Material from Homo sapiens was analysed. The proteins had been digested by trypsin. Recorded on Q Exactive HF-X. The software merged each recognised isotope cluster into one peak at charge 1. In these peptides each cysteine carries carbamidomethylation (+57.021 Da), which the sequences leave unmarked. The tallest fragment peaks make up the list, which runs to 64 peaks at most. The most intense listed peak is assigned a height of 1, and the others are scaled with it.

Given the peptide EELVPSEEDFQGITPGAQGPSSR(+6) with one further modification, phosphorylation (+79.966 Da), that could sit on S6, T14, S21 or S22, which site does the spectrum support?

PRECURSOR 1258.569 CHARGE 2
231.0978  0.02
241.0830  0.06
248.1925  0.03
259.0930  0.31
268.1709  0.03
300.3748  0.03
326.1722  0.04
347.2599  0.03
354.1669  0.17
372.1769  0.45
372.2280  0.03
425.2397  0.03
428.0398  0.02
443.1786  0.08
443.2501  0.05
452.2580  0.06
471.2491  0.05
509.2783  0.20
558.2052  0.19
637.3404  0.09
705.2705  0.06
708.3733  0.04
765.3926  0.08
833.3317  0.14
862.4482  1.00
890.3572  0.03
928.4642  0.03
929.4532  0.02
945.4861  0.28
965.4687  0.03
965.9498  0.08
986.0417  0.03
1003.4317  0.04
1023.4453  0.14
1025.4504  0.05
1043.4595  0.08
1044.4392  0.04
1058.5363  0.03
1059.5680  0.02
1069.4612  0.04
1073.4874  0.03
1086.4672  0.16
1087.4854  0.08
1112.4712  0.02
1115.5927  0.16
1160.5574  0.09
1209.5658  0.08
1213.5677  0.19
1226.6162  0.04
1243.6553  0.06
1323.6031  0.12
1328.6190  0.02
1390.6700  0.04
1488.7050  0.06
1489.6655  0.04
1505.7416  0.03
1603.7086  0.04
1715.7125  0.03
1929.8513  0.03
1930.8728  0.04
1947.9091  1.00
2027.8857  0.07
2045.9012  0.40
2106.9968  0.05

Ion evidence (y5+ at 509.2783, y6+ at 637.3404 and y9+ at 862.4482) fits T14, not S21. The site that agrees with y10+ at 1043.4595, y12+ at 1213.5677 and y14+ at 1488.7050 is T14 and not S6. y5+ at 509.2783, y6+ at 637.3404 and y9+ at 862.4482 can be matched with the modification on T14, but not with it on S22. The position is T14, as in EELVPSEEDFQGIT(ph)PGAQGPSSR(+6).

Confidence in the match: very strong, 99%
Fragment ions: [(268.1709, "y2+"), (452.2580, "y4+"), (509.2783, "y5+"), (637.3404, "y6+"), (708.3733, "y7+"), (765.3926, "y8+"), (862.4482, "y9+"), (1043.4595, "y10+"), (1213.5677, "y12+"), (1488.7050, "y14+"), (1603.7086, "y15+"), (2045.9012, "y19+"), (1023.4453, "y19++"), (259.0930, "b2+"), (372.1769, "b3+"), (471.2491, "b4+"), (945.4861, "y10-H3PO4+"), (1025.4504, "y10-H2O+"), (1115.5927, "y12-H3PO4+"), (1243.6553, "y13-H3PO4+"), (1323.6031, "y13-H2O+"), (1505.7416, "y15-H3PO4+"), (1715.7125, "y16-NH3+"), (1947.9091, "y19-H3PO4+"), (2027.8857, "y19-H2O+"), (241.0830, "b2-H2O+"), (354.1669, "b3-H2O+"), (231.0978, "a2+"), (443.2501, "a4+"), (1209.5658, "p-H3PO4++"), (443.1786, "internal PSEE"), (558.2052, "internal PSEED"), (705.2705, "internal PSEEDF")]